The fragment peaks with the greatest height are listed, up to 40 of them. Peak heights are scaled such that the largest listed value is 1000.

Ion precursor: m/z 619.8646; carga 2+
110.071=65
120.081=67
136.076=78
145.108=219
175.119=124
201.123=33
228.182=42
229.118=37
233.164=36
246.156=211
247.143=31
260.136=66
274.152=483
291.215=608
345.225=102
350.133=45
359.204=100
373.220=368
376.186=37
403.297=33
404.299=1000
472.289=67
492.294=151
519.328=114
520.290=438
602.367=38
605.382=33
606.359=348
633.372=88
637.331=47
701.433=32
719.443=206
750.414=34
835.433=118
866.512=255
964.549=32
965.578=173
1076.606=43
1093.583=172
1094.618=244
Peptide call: (itraq4)-EVFISDLK(itraq4) [99%]
Mods: an iTRAQ 4-plex tag on the N-terminus and an iTRAQ 4-plex tag on K8 | Elemental formula: C52[13C]6H95N11[15N]2O16 | Share of listed intensity explained: 80% | Cleavages seen: 7 of 7 | Species: Mus musculus | Residues whose order the peaks leave open: none
Peak annotations: y2 = 404.299, y1 = 291.215, b1 = 274.152, b3 = 520.290, b2 = 373.220, y4 = 606.359, y6 = 866.512, whole tag = 145.108, a1 = 246.156, y5 = 719.443, y7 = 965.578, a3 = 492.294, b6 = 835.433, y3 = 519.328, a2 = 345.225, b4 = 633.372, imm. F = 120.081, internal-DL = 229.118, a4 = 605.382, internal-IS = 201.123, y5-H2O = 701.433, internal-VF = 247.143

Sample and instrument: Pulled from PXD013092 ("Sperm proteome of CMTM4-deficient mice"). The sample originates from Mus musculus. The sample: material: sperm; itraq mix: Cmtm4 knockout and wild type. Protein cleavage by trypsin. Spectra were acquired on Q Exactive.